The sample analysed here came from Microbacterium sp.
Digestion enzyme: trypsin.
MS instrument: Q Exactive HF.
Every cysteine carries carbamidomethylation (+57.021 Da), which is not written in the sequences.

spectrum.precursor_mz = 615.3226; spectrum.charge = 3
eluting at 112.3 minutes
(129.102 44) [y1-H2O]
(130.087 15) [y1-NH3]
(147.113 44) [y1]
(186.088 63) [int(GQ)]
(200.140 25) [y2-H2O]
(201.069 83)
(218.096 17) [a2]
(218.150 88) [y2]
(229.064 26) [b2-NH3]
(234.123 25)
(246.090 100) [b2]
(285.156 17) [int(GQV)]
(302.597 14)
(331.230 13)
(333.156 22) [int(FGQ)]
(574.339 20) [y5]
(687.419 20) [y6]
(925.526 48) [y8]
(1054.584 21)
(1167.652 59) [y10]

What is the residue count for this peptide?
Length: 16 residues.

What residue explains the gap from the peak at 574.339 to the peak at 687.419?
The observed gap, 113.080, agrees with the residue mass of leucine or isoleucine (L/I), 113.084.

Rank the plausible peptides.
MNFGQVLETHLGWIAK
Match confidence: 99%

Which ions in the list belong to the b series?
b2.